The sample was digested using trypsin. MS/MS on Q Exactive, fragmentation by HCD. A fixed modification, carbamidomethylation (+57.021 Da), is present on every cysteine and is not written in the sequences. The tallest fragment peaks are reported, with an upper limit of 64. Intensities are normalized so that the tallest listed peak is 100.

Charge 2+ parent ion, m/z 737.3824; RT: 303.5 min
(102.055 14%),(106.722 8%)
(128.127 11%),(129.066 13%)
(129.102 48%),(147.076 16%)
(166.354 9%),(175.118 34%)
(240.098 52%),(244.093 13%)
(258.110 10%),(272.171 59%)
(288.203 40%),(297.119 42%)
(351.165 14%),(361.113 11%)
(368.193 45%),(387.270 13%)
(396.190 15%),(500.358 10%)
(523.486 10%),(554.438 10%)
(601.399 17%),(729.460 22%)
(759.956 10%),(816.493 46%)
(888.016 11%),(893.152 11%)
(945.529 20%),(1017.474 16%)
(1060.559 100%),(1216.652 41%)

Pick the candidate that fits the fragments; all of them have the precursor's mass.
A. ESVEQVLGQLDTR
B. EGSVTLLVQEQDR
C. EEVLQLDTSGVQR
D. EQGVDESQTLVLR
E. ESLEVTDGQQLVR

D

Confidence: almost certain
Peak labels: {"y1": 175.118, "y2": 288.203, "y3": 387.270, "y4": 500.358, "y5": 601.399, "y6": 729.460, "y7": 816.493, "y8": 945.529, "y9": 1060.559, "y11": 1216.652, "b2": 258.110, "b2-H2O": 240.098, "b3-H2O": 297.119, "b4-H2O": 396.190, "a1": 102.055}